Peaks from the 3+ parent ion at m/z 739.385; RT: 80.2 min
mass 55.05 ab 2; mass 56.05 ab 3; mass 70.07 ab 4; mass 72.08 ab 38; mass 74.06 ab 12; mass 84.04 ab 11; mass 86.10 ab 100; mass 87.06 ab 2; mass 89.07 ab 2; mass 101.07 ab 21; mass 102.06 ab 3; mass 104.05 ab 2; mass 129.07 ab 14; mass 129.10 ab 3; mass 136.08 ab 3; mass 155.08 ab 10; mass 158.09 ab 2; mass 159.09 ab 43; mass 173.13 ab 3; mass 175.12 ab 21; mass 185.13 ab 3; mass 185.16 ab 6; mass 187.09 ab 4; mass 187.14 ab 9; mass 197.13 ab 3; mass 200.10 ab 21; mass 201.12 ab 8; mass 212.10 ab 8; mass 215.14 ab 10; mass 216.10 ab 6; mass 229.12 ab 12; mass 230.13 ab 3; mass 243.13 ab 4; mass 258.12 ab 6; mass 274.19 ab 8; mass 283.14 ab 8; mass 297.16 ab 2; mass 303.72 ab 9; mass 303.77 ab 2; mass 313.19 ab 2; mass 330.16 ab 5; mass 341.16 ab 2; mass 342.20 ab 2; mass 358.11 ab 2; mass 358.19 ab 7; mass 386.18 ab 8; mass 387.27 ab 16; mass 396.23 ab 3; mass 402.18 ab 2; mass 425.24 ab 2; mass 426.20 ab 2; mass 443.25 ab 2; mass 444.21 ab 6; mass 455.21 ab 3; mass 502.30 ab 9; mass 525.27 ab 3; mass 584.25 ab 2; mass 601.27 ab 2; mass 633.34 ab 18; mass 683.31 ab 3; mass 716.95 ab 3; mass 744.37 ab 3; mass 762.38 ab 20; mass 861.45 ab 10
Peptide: GAAWNTVEIAQTLVEMDLVR [near certain]
Calculated monoisotopic mass: 2215.1307 Da; Backbone bonds with an ion: 11 of 19; Precursor neutral mass: 2215.133 Da; Stretches of unproven order: G1-A2, N5-T6, V7-L13
What each peak is:
V immonium 72.08
T immonium 74.06
E-H2O immonium 84.04
L/I immonium 86.10
N immonium 87.06
a2 101.07
E immonium 102.06
M immonium 104.05
b2 129.07
y1-NH3 158.09
W immonium 159.09
int TV-CO 173.13
y1 175.12
int IA 185.13
int TL-CO 187.14
int TL-H2O 197.13
b3 200.10
int TV 201.12
int TL 215.14
int NT 216.10
int VE 229.12
int AW-CO 230.13
int EI 243.13
int AW 258.12
y2 274.19
int IAQ 313.19
int TVE 330.16
int VEI 342.20
a4 358.19
b4 386.18
y3 387.27
int WNT 402.18
int NTVE 444.21
y4 502.30
b6-NH3 584.25
b6 601.27
y5 633.34
b7-NH3 683.31
y6-H2O 744.37
y6 762.38
y7 861.45

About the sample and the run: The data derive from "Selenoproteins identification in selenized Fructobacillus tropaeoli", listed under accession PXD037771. The sample was taken from Fructobacillus tropaeoli. Conditions of this sample: strain: CRL 2034; material: cell-free extract; medium: MRSf; time: 24 h growth; extract: size-exclusion chromatography selenium peak fraction, trypsin digest. Enzyme used for proteolysis: trypsin. Acquired on Q Exactive HF with HCD.